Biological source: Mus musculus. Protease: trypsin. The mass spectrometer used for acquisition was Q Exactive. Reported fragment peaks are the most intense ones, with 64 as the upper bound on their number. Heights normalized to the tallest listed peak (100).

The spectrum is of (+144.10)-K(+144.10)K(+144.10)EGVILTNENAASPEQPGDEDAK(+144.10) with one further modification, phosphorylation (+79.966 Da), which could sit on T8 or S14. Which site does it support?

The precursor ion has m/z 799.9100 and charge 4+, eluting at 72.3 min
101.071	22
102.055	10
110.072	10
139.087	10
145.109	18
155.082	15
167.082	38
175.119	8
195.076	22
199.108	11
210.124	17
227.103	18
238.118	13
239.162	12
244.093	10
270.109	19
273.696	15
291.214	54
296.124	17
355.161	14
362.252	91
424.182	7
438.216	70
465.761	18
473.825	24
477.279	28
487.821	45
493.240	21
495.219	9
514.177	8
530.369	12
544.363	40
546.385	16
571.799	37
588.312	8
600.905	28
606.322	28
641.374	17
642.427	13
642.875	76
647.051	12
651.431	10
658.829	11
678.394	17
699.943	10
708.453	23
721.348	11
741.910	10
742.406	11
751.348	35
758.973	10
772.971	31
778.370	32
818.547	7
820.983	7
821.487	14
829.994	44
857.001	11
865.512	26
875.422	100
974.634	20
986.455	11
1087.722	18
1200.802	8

Answer: S14 ((+144.10)-K(+144.10)K(+144.10)EGVILTNENAAS(+79.97)PEQPGDEDAK(+144.10)). The assignment to S14 agrees with b10^2 at 772.971, b11^2 at 829.994 and b12^2 at 865.512, while the assignment to T8 does not.

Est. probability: 99%
Peak labels:
* 291.214 = y1
* 362.252 = y2
* 477.279 = y3
* 606.322 = y4
* 721.348 = y5
* 778.370 = y6
* 875.422 = y7
* 438.216 = y7^2
* 818.547 = b3
* 974.634 = b5
* 487.821 = b5^2
* 1087.722 = b6
* 544.363 = b6^2
* 1200.802 = b7
* 600.905 = b7^2
* 651.431 = b8^2
* 708.453 = b9^2
* 772.971 = b10^2
* 829.994 = b11^2
* 865.512 = b12^2
* 588.312 = y4-18
* 986.455 = y8-17
* 493.240 = y8-18^2
* 642.427 = b8-18^2
* 699.943 = b9-17^2
* 820.983 = b11-18^2
* 821.487 = b11-17^2
* 857.001 = b12-17^2
* 155.082 = int PG
* 199.108 = int PE-28
* 227.103 = int PE
* 244.093 = int NE
* 270.109 = int PGD
* 355.161 = int PEQ
* 514.177 = int PGDED
* 101.071 = Q immonium
* 102.055 = E immonium
* 145.109 = intact tag